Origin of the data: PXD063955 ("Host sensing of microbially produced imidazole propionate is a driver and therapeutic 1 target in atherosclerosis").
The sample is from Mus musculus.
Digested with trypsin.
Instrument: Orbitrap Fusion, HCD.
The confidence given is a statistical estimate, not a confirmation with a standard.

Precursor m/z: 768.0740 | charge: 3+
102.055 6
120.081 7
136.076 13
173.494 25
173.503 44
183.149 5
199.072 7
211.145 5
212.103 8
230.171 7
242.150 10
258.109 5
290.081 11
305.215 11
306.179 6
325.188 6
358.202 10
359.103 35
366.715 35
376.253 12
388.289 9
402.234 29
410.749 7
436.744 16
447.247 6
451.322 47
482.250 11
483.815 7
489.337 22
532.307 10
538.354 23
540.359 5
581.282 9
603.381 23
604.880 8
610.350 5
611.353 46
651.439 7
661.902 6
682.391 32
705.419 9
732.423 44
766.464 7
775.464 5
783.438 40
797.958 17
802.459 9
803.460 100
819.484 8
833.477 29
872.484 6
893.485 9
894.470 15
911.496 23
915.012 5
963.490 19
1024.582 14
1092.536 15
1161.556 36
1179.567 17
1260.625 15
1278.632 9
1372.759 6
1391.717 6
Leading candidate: [+304.2071]-ALNEAC[+57.0215]ESVIQTAC[+57.0215]K[+304.2071]
Reliability: very high, 99%
Mods: a TMTpro tag on the N-terminus, carbamidomethylation on C6, carbamidomethylation on C14 and a TMTpro tag on K15
Chemical formula: C84[13C]14H166N22[15N]4O32S2
Theoretical neutral mass: 2301.1954 Da
Error: +2.1 ppm
Intensity explained: 57%
Bonds covered: 14 of 14
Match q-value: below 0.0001
From protein: Golgi apparatus protein 1 (Glg1, Q61543)
Residues: 498-512
Organism: Mus musculus
Precursor neutral mass: 2301.200 Da
Interpreted peaks: immonium E = 102.055, internal IQ = 242.150, internal C[+57.0215]E = 290.081, whole tag = 305.215, y2++ = 306.179, b1 = 376.253, y5-H2O++ = 447.247, y1 = 451.322, b2 = 489.337, b3 = 603.381, y2 = 611.353, y3 = 682.391, b4 = 732.423, a5 = 775.464, y4 = 783.438, b5 = 803.460, y5-H2O = 893.485, y5-NH3 = 894.470, y5 = 911.496, b6 = 963.490, y6 = 1024.582, b7 = 1092.536, b8-H2O = 1161.556, b8 = 1179.567, b9-H2O = 1260.625, b9 = 1278.632, b10 = 1391.717